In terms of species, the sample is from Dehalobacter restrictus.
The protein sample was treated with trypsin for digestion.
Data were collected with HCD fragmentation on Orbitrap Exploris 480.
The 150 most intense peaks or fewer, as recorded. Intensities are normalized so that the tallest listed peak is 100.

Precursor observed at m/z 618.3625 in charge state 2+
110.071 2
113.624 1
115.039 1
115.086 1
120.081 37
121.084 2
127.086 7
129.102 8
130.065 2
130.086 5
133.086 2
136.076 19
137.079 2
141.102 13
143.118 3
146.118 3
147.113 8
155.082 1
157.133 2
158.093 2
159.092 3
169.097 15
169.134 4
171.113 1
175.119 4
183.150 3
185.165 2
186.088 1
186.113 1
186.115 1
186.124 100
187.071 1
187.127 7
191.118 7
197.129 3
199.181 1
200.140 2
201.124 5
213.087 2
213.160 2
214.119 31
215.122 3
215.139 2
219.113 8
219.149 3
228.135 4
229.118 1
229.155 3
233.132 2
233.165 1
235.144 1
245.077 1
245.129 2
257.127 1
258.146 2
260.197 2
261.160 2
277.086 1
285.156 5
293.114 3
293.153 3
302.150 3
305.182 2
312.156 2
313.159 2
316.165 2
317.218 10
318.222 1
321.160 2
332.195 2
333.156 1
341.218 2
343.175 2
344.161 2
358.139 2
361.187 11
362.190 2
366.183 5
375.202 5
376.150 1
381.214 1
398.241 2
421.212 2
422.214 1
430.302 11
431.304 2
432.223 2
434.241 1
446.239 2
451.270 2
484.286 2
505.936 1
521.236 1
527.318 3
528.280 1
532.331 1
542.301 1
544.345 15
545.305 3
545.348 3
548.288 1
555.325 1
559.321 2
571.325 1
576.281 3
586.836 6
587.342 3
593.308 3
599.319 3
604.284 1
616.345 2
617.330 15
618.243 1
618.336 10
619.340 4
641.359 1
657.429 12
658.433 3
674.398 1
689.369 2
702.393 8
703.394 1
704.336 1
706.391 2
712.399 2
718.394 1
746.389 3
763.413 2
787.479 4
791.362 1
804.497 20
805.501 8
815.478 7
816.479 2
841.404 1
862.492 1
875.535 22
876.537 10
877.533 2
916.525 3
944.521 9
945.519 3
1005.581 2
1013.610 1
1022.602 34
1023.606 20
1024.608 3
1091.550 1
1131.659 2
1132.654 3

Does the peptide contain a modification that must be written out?
None.

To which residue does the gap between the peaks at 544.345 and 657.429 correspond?
Observed difference: 113.084. Matching residue: leucine or isoleucine (L/I). Residue mass: 113.084.

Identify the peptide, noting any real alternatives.
1. NVFAFLNLGLK, 0.99

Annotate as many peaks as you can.
147.11 [y1]; 260.20 [y2]; 317.22 [y3]; 430.30 [y4]; 544.35 [y5]; 657.43 [y6]; 804.50 [y7]; 875.54 [y8]; 1022.60 [y9]; 214.12 [b2]; 361.19 [b3]; 432.22 [b4]; 129.10 [y1-H2O]; 130.09 [y1-NH3]; 527.32 [y5-NH3]; 1005.58 [y9-NH3]; 343.18 [b3-H2O]; 344.16 [b3-NH3]; 186.12 [a2]; 143.12 [int. LG-CO]; 171.11 [int. LG]; 191.12 [int. FA-CO]; 200.14 [int. LN-CO]; 219.11 [int. FA]; 228.14 [int. LN]; 233.17 [int. FL-CO]; 261.16 [int. FL]; 285.16 [int. NLG]; 332.20 [int. AFL]; 341.22 [int. LNL]; 366.18 [int. FAF]; 375.20 [int. FLN]; 398.24 [int. LNLG]; 446.24 [int. AFLN]; 120.08 [immonium F]; 121.08 [immonium F M+1]; 187.13 [a2 M+1]; 215.12 [b2 M+1]; 318.22 [y3 M+1]; 362.19 [b3 M+1]; 431.30 [y4 M+1]; 545.35 [y5 M+1]; 658.43 [y6 M+1]; 805.50 [y7 M+1]; 876.54 [y8 M+1]; 877.53 [y8 M+2]; 1023.61 [y9 M+1]; 1024.61 [y9 M+2]

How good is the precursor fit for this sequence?
A theoretical m/z of 618.3610 puts the error at +2.5 ppm.

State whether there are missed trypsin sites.
None present.

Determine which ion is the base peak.
m/z 186.124 is a2: the first 2 residues (NV), charge 1+, minus CO.